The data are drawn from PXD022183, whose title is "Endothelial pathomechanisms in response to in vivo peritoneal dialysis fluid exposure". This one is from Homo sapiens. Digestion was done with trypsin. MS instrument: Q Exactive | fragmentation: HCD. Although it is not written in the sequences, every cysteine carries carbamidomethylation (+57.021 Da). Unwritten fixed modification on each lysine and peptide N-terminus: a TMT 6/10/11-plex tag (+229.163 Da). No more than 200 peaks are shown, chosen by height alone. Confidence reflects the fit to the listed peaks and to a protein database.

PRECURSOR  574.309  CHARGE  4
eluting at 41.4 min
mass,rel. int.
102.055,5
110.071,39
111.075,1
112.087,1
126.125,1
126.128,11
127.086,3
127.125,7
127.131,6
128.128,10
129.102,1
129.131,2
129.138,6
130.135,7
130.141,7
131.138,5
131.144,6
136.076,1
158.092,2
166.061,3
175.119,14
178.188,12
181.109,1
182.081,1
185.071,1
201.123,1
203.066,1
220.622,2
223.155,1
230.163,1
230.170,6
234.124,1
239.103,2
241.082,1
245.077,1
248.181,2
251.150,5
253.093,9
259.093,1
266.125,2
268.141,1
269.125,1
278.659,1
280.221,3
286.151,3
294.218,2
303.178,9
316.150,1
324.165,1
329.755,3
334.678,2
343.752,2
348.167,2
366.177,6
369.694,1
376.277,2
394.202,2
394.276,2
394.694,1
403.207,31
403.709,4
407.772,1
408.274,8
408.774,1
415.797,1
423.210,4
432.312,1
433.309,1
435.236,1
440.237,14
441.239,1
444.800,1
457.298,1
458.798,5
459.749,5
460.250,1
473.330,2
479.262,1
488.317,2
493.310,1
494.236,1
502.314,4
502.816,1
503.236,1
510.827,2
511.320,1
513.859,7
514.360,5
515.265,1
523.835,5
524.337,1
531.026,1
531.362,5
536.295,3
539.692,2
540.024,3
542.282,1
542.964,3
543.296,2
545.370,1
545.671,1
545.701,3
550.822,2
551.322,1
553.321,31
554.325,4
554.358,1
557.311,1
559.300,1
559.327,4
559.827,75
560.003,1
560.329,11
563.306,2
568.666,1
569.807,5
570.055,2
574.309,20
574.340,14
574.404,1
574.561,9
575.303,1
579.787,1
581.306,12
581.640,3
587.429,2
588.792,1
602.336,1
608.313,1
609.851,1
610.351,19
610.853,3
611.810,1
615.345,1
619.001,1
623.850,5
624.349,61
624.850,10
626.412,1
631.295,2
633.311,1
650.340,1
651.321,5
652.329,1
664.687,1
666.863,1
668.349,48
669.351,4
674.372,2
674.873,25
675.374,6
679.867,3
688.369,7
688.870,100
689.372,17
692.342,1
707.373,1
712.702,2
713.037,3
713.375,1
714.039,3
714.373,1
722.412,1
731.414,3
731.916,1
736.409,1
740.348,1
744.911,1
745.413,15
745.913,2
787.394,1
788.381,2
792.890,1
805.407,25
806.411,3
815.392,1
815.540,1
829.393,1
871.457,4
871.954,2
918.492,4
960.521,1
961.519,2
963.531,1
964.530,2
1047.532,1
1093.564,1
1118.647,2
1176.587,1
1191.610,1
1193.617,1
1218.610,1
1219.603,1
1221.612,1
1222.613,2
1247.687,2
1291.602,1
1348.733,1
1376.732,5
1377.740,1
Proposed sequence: KVETSDEEIHDLHQR
Match probability: 0.99
Mods: only the fixed ones
Intensity explained: 77%
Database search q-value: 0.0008
Protein: Epoxide hydrolase 1 (EPHX1, P07099)
Residues: 52-66
Organism: Homo sapiens
Neutral mass: 2293.207 Da
Cleavage: one end was not made by the enzyme
Stretches of unproven order: none
Peak labels:
175.119: y1
303.178: y2
440.237: y3
220.622: y3++
553.321: y4
668.349: y5
334.678: y5++
805.407: y6
403.207: y6++
918.492: y7
459.749: y7++
1047.532: y8
1176.587: y9
588.792: y9++
1291.602: y10
740.348: y12++
587.429: b1
294.218: b1++
343.752: b2++
815.540: b3
408.274: b3++
458.798: b4++
502.314: b5++
1118.647: b6
559.827: b6++
1247.687: b7
624.349: b7++
1376.732: b8
688.870: b8++
745.413: b9++
542.964: b10+++
871.457: b11++
581.306: b11+++
619.001: b12+++
664.687: b13+++
707.373: b14+++
158.092: y1-NH3
286.151: y2-NH3
423.210: y3-NH3
536.295: y4-NH3
650.340: y5-H2O
651.321: y5-NH3
787.394: y6-H2O
788.381: y6-NH3
394.202: y6-H2O++
394.694: y6-NH3++
515.265: y8-H2O++
579.787: y9-H2O++
493.310: b5-H2O++
550.822: b6-H2O++
615.345: b7-H2O++
679.867: b8-H2O++
736.409: b9-H2O++
1348.733: a8
569.807: p-H2O++++
570.055: p-NH3++++
574.309: p++++
203.066: internal SD
223.155: internal IH-CO
241.082: internal EE-H2O
245.077: internal DE
251.150: internal IH
253.093: internal HD
259.093: internal EE
266.125: internal HQ
366.177: internal IHD
479.262: internal IHDL
494.236: internal DLHQ
503.236: internal HDLH
102.055: imm(E)
110.071: imm(H)
112.087: imm(R-NH3)
230.170: cleaved tag
126.125: tag reporter
126.128: tag reporter
127.125: tag reporter
127.131: tag reporter
128.128: tag reporter
129.131: tag reporter
129.138: tag reporter
130.135: tag reporter
130.141: tag reporter
131.138: tag reporter
131.144: tag reporter
111.075: imm(H) isotope
403.709: y6++ isotope
408.774: b3++ isotope
441.239: y3 isotope
460.250: y7++ isotope
502.816: b5++ isotope
543.296: b10+++ isotope
551.322: b6-H2O++ isotope
554.325: y4 isotope
560.329: b6++ isotope
574.561: p++++ isotope
581.640: b11+++ isotope
624.850: b7++ isotope
652.329: y5-NH3 isotope
669.351: y5 isotope
689.372: b8++ isotope
745.913: b9++ isotope
806.411: y6 isotope
871.954: b11++ isotope
1377.740: b8 isotope